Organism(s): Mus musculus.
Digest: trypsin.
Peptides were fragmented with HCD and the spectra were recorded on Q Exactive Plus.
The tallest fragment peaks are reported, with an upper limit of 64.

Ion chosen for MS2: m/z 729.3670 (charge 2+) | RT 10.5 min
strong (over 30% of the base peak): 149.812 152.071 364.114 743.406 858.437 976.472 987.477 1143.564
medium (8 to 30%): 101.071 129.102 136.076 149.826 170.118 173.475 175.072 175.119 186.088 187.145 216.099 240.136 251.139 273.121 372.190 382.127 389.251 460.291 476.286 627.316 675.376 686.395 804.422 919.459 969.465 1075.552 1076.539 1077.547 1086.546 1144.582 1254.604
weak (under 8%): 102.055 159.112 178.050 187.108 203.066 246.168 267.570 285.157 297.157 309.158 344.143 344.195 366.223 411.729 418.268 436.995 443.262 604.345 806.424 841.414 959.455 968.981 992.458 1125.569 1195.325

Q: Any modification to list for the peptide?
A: Affirmative: hydroxyisobutyrylation on K12.

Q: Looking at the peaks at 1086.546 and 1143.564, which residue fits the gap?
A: It works out to 57.018, which fits glycine (G) (residue mass 57.021).

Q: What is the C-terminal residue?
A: Arginine, i.e. R.

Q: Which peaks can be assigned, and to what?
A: y1 (175.119); y2 (389.251); y3 (460.291); y5 (686.395); y6 (743.406); y7 (858.437); y8 (987.477); y9 (1086.546); y10 (1143.564); b2 (187.108); b4 (372.190); y3-NH3 (443.262); y7-NH3 (841.414); y8-H2O (969.465); y10-H2O (1125.569); y11-NH3 (1254.604); y11-H2O++ (627.316); b3-H2O (297.157); a2 (159.112); a4 (344.195); int SQG (273.121); int QGV (285.157); int VED (344.143); Imm-Q (101.071); Imm-E (102.055)

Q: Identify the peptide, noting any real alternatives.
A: VSQGVEDGPEAK(hib)R [90%]

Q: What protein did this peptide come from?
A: SUMO-activating enzyme subunit 1 (Sae1, Q9R1T2), residues 188 to 200.

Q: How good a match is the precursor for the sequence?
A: Theoretical m/z 729.3652; mass error +2.5 ppm.

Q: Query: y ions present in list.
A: y1, y2, y3, y5, y6, y7, y8, y9 and y10.

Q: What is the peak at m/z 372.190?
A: Peak m/z 372.190 -> b4: the first 4 residues (VSQG), charge 1+.